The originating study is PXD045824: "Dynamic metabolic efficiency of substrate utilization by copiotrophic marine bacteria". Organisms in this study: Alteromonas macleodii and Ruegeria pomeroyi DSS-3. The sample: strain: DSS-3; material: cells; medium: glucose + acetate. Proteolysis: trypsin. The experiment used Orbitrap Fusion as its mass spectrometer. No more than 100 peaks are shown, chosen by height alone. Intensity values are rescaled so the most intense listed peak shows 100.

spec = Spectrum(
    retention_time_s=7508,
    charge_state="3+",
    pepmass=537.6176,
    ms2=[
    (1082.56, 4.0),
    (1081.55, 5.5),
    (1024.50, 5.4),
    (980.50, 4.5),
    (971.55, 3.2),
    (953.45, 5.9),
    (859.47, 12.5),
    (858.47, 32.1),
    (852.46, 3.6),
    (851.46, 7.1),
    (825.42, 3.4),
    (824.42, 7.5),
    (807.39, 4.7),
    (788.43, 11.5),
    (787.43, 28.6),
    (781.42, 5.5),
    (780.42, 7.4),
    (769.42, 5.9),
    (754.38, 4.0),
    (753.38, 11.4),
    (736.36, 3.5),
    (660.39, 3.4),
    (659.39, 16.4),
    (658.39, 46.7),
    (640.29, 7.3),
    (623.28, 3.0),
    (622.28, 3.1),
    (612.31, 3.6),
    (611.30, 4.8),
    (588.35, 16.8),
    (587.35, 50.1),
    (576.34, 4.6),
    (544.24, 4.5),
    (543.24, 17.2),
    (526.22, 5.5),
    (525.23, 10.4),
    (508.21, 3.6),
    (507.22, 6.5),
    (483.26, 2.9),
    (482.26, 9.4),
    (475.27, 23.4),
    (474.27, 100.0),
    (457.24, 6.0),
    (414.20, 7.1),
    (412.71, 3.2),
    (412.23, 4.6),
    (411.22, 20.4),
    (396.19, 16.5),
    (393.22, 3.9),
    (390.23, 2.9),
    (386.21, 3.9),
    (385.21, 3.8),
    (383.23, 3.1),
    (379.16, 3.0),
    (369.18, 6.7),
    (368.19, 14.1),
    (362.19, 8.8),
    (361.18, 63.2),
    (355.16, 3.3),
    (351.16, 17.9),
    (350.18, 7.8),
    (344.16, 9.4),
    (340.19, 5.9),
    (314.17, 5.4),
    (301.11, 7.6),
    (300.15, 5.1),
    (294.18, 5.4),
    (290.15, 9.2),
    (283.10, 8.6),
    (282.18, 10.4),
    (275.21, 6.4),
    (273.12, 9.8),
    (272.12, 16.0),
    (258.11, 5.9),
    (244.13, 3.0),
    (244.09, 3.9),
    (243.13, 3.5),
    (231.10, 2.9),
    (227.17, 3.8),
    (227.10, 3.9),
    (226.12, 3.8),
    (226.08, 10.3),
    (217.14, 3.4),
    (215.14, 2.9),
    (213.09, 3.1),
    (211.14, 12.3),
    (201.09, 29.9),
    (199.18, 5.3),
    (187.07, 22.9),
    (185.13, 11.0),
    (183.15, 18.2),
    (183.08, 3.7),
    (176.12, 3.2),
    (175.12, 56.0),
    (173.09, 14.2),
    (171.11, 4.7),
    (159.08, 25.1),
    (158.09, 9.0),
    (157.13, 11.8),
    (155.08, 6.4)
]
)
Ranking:
  ENGLEPLAEAILADR [99%]
Modified residues: none
Molecular formula: C69H115N19O25
Precursor error: -0.1 ppm
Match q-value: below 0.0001
Protein match: Small ribosomal subunit protein bS1 (SPOA0306, Q5LKS3)
Residues: 118-132
Fragment ions: [(157.13, "internal-LA-CO"), (158.09, "y1-NH3+"), (171.11, "internal-GL"), (173.09, "internal-AE-CO"), (175.12, "y1+"), (176.12, "y1+ 13C"), (183.08, "internal-AE-H2O"), (183.15, "internal-PL-CO"), (185.13, "internal-LA"), (199.18, "internal-IL-CO"), (201.09, "internal-AE"), (211.14, "internal-PL"), (215.14, "internal-LE-CO"), (226.08, "b2-H2O+"), (227.10, "internal-EP"), (227.17, "internal-IL"), (243.13, "internal-LE"), (244.09, "b2+"), (272.12, "internal-AEA"), (273.12, "a3+"), (282.18, "internal-PLA"), (283.10, "b3-H2O+"), (290.15, "y2+"), (294.18, "y5++"), (300.15, "internal-GLE"), (301.11, "b3+"), (314.17, "internal-LAE"), (340.19, "internal-LEP"), (344.16, "y3-NH3+"), (361.18, "y3+"), (362.19, "y3+ 13C"), (385.21, "internal-LAEA"), (396.19, "b4-H2O+"), (411.22, "internal-EPLA"), (412.23, "internal-EPLA 13C"), (414.20, "b4+"), (457.24, "y4-NH3+"), (474.27, "y4+"), (475.27, "y4+ 13C"), (482.26, "internal-PLAEA"), (483.26, "internal-PLAEA 13C"), (525.23, "b5-H2O+"), (543.24, "b5+"), (544.24, "b5+ 13C"), (587.35, "y5+"), (588.35, "y5+ 13C"), (622.28, "b6-H2O+"), (640.29, "b6+"), (658.39, "y6+"), (659.39, "y6+ 13C"), (660.39, "y6+ 13C2"), (753.38, "b7+"), (754.38, "b7+ 13C"), (769.42, "y7-H2O+"), (787.43, "y7+"), (788.43, "y7+ 13C"), (807.39, "b8-NH3+"), (824.42, "b8+"), (825.42, "b8+ 13C"), (858.47, "y8+"), (859.47, "y8+ 13C"), (953.45, "b9+"), (971.55, "y9+"), (1024.50, "b10+")]
Apparently also in the isolation window: DAAEAATEAGFSVDKK, 3+, precursor 537.26. Ions: b2+ 187.07, b3+ 258.11, y2+ 275.21, y3+ 390.23, y5+ 576.34, y7+ 780.42, y8+ 851.46, y9+ 980.50, y10+ 1081.55